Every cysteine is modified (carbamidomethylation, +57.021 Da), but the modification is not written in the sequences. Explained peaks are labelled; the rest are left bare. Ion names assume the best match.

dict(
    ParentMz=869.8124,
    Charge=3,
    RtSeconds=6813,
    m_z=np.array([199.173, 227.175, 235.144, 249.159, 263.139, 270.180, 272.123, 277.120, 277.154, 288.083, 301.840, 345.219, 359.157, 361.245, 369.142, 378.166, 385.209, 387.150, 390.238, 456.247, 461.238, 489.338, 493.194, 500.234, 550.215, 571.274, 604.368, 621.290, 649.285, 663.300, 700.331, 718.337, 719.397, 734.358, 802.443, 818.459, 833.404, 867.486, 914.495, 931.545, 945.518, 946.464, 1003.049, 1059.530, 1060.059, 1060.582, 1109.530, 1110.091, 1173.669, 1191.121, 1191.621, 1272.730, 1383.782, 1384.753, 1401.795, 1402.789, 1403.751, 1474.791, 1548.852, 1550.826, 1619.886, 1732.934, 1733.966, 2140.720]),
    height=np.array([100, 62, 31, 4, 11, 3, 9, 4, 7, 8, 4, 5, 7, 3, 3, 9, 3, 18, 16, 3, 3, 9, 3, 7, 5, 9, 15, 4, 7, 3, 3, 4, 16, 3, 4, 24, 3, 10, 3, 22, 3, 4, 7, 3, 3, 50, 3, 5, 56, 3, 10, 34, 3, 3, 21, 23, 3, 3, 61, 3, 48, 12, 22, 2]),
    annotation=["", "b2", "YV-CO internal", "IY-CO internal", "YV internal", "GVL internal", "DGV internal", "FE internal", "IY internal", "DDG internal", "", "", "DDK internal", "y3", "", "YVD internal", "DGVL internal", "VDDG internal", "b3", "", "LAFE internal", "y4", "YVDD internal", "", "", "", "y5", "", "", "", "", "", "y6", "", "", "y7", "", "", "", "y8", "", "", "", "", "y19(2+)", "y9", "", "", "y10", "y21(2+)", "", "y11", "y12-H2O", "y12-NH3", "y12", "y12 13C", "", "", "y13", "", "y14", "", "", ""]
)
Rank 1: IIYVDDGVLAFEVLEIVDDKTIK (0.99)
Modified residues: none
Molecular formula: C121H195N25O38
Calculated monoisotopic mass: 2606.4095 Da
Precursor error: +2.3 ppm
Matched intensity: 70%
Bond coverage: 15 of 22
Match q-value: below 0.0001
Source protein: Pyruvate kinase (SMACR_04927, A0A8S8ZME6)
Taxon: Sordaria macrospora
Precursor neutral mass: 2606.415 Da
Residues whose order the peaks leave open: D5-L9, T21-K23

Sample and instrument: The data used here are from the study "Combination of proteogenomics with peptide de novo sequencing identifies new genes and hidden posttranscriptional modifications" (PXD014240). Sample from Sordaria macrospora. Sample conditions: strain: R19027 (wild type); genotype: wild type; genome: PRJNA391581; material: mycelium; time: 7 days; medium: BMM liquid medium; method: trypsin digestion, pH 8. The protein sample was treated with trypsin for digestion.